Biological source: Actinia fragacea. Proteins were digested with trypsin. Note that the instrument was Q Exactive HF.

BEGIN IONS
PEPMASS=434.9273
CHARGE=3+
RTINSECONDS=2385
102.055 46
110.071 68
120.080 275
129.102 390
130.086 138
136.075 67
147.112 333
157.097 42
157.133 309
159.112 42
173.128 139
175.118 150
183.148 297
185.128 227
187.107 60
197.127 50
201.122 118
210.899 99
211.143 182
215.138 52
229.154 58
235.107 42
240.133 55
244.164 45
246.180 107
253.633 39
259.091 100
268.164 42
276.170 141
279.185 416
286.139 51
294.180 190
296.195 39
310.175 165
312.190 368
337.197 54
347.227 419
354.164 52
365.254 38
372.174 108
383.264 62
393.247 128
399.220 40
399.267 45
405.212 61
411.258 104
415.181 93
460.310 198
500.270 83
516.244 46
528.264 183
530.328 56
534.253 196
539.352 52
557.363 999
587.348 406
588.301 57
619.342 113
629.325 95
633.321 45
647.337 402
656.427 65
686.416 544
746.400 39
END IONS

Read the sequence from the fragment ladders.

Charge 3+ and m/z 434.9273 put the neutral mass of the precursor at 1301.760 Da.

The y ions, taken from the C-terminus, build up from water plus a proton (19.018):
y1 147.112: +128.094 = K
y2 246.180: +99.068 = V
y3 347.227: +101.047 = T
y4 460.310: +113.083 = L/I
y5 557.363: +97.053 = P
y6 656.427: +99.064 = V
Step from the final y ion to the whole peptide (MH+): 646.34 = an unresolved gap

b ladder from the N-terminus, baseline proton = 1.007:
b2 276.170: +275.163 = possibly F + K
b3 405.212: +129.042 = E
b4 534.253: +129.041 = E
b5 647.337: +113.084 = L/I
b6 746.400: +99.063 = V

Result: [275.163]EELVPLTVK, incomplete where a mass is shown. Read L as L or I.

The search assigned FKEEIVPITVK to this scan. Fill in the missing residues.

FK weighs 275.163, for the gap of 275.163.
The whole peptide comes to 1301.759 Da, against 1301.760 measured.

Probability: 0.99
Matched peaks:
102.055 immonium E
120.080 immonium F
129.102 y(1)-H2O
130.086 y(1)-NH3
147.112 y(1)
173.128 TV-CO internal
183.148 PI-CO internal
197.127 VP internal
201.122 TV internal
211.143 PI internal
215.138 IT internal
229.154 y(2)-NH3
246.180 y(2)
259.091 EE internal
276.170 b(2)
279.185 y(5)^2
294.180 PIT-H2O internal
312.190 PIT internal
347.227 y(3)
354.164 EEI-H2O internal
372.174 EEI internal
405.212 b(3)
411.258 VPIT internal
460.310 y(4)
500.270 KEEI internal
516.244 b(4)-H2O
534.253 b(4)
539.352 y(5)-H2O
557.363 y(5)
619.342 a(5)
629.325 b(5)-H2O
647.337 b(5)
656.427 y(6)
746.400 b(6)